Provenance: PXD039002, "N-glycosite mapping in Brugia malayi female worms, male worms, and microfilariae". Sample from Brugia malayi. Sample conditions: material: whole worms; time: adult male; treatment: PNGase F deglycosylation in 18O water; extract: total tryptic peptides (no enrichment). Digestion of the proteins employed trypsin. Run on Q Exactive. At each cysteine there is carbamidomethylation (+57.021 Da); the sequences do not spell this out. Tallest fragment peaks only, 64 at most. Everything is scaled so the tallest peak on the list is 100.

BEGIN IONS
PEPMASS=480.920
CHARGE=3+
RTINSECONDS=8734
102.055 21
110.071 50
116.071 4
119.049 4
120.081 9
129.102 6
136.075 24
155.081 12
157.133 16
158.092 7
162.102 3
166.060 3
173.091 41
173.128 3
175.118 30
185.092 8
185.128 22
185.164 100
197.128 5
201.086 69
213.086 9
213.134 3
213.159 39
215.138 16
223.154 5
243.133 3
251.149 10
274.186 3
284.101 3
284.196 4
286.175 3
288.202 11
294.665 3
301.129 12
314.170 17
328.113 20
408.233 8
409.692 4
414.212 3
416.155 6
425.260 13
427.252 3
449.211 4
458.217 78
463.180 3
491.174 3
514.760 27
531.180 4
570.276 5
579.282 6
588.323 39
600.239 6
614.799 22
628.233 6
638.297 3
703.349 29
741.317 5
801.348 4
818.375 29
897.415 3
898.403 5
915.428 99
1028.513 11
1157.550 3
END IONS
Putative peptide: VLAELPDDYHLR (99%)
Molecular formula: C65H101N17O20; Theoretical neutral mass: 1439.7409 Da; Matched intensity: 93%; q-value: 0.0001; Protein: Bm6811 (Bm6811, A0A0J9Y0U2); Protein positions: 155-166; Order taken from the database: V1-L2
Annotated peaks: Imm-E 102.06; Imm-H 110.07; Imm-Y 136.08; internal-LA-CO 157.13; y1-NH3 158.09; internal-AE-CO 173.09; y1 175.12; internal-PD-CO 185.09; internal-LA 185.13; a2 185.16; internal-AE 201.09; internal-PD 213.09; y3++ 213.13; b2 213.16; internal-EL-CO 215.14; internal-HL-CO 223.15; internal-EL 243.13; internal-HL 251.15; b3 284.20; y2 288.20; y4++ 294.67; internal-YH 301.13; internal-LAE 314.17; internal-PDD 328.11; y3-NH3 408.23; y6++ 409.69; internal-YHL 414.21; internal-DYH 416.16; y3 425.26; internal-LAEL 427.25; y7-H2O++ 449.21; y7++ 458.22; internal-PDDY 491.17; y8++ 514.76; internal-DDYH 531.18; y9-H2O++ 570.28; y9++ 579.28; y4 588.32; y10++ 614.80; internal-PDDYH 628.23; y5 703.35; internal-PDDYHL 741.32; y6-NH3 801.35; y6 818.38; y7-H2O 897.42; y7-NH3 898.40; y7 915.43; y8 1028.51; y9 1157.55